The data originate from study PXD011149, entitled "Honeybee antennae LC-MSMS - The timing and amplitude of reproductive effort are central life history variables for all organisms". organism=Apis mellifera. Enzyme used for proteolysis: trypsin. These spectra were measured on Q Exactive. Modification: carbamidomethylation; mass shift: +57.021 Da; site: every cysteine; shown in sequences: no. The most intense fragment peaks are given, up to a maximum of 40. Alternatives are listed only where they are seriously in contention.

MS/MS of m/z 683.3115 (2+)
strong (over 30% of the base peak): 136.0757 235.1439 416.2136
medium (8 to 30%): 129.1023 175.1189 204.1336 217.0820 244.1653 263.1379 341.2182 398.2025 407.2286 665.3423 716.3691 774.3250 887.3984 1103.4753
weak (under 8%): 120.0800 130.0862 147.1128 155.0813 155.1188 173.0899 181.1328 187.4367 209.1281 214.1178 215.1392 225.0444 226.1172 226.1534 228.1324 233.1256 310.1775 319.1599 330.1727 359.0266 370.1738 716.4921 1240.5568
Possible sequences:
1) YVSEIENDPN(+0.98)GK [almost certain]
Elemental formula: C58H88N14O24; Mass error: -0.8 ppm; Share of listed intensity explained: 68%; Bond coverage: 7 of 11; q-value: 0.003; Residues whose order the peaks leave open: Y1-V2, S3-E4, E6-D8
Peaks accounted for: 129.10 y1-H2O, 130.09 y1-NH3, 136.08 imm. Y, 147.11 y1, 204.13 y2, 217.08 int(SE), 235.14 a2, 263.14 b2, 319.16 y3, 398.20 y4-H2O, 416.21 y4, 774.33 y7, 887.40 y8, 1103.48 y10